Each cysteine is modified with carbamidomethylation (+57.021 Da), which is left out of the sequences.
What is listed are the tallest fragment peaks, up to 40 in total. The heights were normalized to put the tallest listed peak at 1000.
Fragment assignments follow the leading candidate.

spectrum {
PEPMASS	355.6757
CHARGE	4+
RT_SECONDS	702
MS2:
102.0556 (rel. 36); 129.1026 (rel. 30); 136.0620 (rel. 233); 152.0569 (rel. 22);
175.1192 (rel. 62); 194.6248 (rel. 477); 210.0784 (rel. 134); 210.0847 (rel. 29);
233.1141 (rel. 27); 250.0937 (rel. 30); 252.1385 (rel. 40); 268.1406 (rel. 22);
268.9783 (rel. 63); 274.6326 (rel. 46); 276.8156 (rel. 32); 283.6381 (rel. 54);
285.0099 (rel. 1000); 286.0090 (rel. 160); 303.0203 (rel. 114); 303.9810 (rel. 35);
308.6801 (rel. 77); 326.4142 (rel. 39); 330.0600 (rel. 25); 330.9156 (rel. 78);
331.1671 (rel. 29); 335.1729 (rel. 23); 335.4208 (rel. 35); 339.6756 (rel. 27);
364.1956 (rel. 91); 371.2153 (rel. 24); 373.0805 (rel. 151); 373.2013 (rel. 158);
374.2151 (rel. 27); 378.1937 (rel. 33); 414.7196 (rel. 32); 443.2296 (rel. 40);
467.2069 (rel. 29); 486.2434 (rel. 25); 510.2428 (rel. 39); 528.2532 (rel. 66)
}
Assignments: 102.0556 [a1], 175.1192 [y1], 194.6248 [y3²⁺], 252.1385 [y4²⁺], 268.1406 [b2-H2O], 308.6801 [y5²⁺], 339.6756 [parent-CH4SO⁴⁺], 364.1956 [y6-H2O²⁺], 371.2153 [y3-NH3], 373.2013 [y6²⁺], 486.2434 [y4-NH3], 510.2428 [b5-H2O], 528.2532 [b5]
Possible sequences:
#1 ERANGM(ox)ELDGRR | almost certain, 99%
Mods: oxidation on M6 | Calculated mass: 1418.6685 Da | Error: +3.7 ppm | Bonds covered: 6 of 11 | Neutral mass: 1418.674 Da | Order not shown by the fragments: E1-G5, G10-R11

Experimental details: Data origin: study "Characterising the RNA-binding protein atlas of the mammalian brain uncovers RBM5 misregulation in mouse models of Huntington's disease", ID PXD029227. Sampled organism(s): Mus musculus. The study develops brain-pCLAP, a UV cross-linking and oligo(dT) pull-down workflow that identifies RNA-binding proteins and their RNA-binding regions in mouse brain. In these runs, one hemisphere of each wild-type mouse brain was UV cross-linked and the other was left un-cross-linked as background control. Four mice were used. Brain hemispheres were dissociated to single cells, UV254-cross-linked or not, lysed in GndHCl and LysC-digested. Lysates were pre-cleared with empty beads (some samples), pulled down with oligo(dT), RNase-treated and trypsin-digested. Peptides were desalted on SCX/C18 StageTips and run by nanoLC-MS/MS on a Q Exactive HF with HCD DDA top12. Conditions of this sample: material: brain hemisphere dissociated cells; genotype: wild type (R6/2 littermate); treatment: UV cross-linked (254 nm); extract: oligo(dT) pull-down of RNA-bound peptides; method: Q Exactive HF, C18 nanoLC, DDA. Enzyme used for proteolysis: trypsin. Frag. method: HCD.